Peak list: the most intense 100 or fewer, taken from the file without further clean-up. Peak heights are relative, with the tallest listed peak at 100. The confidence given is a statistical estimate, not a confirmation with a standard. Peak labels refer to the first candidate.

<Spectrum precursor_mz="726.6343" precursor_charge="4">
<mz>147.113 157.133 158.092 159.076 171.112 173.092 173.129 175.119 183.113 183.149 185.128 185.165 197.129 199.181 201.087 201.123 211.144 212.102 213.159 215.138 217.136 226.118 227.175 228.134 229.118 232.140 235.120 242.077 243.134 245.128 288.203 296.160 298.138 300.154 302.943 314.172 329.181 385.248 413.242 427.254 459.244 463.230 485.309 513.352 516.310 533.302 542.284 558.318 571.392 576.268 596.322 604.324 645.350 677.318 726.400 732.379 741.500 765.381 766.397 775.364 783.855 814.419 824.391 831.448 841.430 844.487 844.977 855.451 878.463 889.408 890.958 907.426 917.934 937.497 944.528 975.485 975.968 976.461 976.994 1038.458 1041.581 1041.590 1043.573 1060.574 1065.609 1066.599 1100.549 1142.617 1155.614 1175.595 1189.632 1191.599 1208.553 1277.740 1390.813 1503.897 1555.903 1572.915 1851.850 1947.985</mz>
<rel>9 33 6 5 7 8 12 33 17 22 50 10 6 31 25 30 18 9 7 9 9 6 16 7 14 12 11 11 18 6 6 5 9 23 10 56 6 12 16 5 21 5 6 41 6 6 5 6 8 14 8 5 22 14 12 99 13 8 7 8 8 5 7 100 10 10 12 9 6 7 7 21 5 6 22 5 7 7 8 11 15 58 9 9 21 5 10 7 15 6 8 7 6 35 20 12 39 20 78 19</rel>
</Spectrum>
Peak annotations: y1 at 175.119, y3 at 459.244, y4 at 558.318, y5 at 645.350, y6 at 732.379, y7 at 831.448, y8 at 944.528, y9 at 1041.581, y10 at 1155.614, y17 at 1947.985, b2 at 185.128, b3 at 314.172, b4 at 413.242, y1-NH3 at 158.092, y7-NH3 at 814.419, b3-H2O at 296.160, b14-NH3²⁺ at 765.381, a2 at 157.133, a4 at 385.248, int AEV at 300.154, int PHLD at 463.230
Candidates: {"LAEVLEAVMPHLDQTTNPLVSSVFHR": "secure, 99%"}
PTMs: none; Theoretical neutral mass: 2902.5011 Da; Bond coverage: 13 of 25; Protein match: Ubiquitin conjugation factor E4 (Ube4a, G3I5R8); Organism: Cricetulus griseus; Observed mass: 2902.508 Da

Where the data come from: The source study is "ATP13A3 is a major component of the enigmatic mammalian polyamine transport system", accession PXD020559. Source organism: Cricetulus griseus. Membrane fractions solubilised with amphipol A8-35, reduced with DTT, alkylated with iodoacetamide, trypsin digested; label-free nano LC-MS/MS (uPAC column, Ultimate 3000) on a Q Exactive HF, HCD fragmentation, processed with MaxQuant. Experimental condition: strain: CHO cells; material: cells; extract: membrane fraction. Cleavage enzyme: trypsin. The data come from Q Exactive HF. Charge deconvolution was applied to those fragments whose charge was readable.